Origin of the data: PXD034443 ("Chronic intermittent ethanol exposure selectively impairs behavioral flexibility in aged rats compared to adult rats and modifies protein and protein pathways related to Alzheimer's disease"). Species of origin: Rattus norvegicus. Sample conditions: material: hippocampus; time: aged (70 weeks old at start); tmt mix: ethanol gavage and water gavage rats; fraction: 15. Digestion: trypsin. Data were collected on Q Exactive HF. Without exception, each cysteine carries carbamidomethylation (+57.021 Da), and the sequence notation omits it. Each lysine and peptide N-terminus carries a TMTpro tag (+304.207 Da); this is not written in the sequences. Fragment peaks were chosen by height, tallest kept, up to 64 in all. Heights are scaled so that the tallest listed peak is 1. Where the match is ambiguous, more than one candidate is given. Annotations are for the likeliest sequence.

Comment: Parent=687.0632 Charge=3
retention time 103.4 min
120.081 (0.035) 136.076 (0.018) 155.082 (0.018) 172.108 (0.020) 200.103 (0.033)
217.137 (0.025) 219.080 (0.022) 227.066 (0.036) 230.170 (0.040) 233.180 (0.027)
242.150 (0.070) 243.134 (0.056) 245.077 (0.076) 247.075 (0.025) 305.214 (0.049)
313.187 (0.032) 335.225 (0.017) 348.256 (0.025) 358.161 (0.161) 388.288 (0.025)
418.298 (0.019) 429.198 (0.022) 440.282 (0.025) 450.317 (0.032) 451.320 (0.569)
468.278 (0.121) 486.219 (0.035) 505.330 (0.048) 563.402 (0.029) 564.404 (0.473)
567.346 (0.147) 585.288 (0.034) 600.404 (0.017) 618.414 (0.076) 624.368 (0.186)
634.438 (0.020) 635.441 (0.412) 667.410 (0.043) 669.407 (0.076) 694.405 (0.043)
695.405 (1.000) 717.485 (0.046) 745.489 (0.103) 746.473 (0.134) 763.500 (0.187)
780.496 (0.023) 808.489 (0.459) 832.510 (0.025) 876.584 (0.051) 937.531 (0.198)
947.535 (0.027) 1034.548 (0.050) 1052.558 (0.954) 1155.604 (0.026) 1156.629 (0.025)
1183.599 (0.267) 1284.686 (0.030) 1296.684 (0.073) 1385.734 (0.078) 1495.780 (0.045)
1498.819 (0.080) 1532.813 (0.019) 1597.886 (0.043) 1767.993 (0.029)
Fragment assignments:
y1	451.320
y2	564.404
y3	635.441
y4	763.500
y5	876.584
b1	468.278
b2	567.346
b3	624.368
b4	695.405
b5	808.489
b6	937.531
b7	1052.558
b8	1183.599
b9	1296.684
b11	1495.780
y3-NH3	618.414
y4-H2O	745.489
y4-NH3	746.473
b7-H2O	1034.548
a1	440.282
a4	667.410
a5	780.496
a8	1155.604
int(QA-CO)	172.108
int(QA)	200.103
int(DM-CO)	219.080
int(ED-H2O)	227.066
int(LQ)	242.150
int(LE)	243.134
int(ED)	245.077
int(DM)	247.075
int(LQA)	313.187
int(LED)	358.161
int(ALED)	429.198
immonium Y	136.076
cleaved tag	305.214
Putative peptide: YVGALEDMLQALK
Estimated probability: 0.99
Mods: only the fixed ones
Chemical formula: C81[13C]14H157N17[15N]4O26S
Monoisotopic mass: 2058.1680 Da
Mass error: -0.1 ppm
Matched intensity: 87%
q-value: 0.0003
Source protein: Vesicle transport protein USE1 (Use1, A0A8I6A1D9)
Order taken from the database: none